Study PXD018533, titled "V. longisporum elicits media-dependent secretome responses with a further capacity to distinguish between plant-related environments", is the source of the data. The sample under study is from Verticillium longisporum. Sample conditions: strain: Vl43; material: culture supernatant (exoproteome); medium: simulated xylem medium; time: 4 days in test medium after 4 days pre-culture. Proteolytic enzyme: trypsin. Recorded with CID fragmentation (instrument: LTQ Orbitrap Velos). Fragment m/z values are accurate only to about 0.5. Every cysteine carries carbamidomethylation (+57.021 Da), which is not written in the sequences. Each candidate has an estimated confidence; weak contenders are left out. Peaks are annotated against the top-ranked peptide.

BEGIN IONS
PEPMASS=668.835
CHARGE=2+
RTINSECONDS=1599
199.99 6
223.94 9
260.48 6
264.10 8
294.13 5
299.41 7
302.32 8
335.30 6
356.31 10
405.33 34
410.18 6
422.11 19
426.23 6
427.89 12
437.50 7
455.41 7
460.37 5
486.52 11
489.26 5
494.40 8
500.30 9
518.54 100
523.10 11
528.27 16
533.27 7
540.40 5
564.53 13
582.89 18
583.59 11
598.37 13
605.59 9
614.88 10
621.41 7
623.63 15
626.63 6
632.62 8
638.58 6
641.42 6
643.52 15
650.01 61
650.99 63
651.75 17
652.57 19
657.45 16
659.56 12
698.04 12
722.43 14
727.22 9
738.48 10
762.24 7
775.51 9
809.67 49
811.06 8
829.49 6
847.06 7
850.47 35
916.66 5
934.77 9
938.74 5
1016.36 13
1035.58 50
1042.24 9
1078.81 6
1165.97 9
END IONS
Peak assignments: y4+ (486.52) | y7+ (809.67) | y7++ (405.33) | y9+ (1035.58) | y9++ (518.54) | y10++ (582.89) | b3+ (302.32) | b5+ (528.27) | b7+ (722.43) | y5-NH3+ (598.37) | a5+ (500.30)
Call: TAEPEPPEPELK
Match probability: 0.99
Modifications: none
Molecular formula: C59H93N13O22
Share of listed intensity explained: 35%
Backbone bonds with an ion: 5 of 11
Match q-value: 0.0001
Measured neutral mass: 1335.655 Da
Stretches of unproven order: T1-A2, P4-E5, P9-K12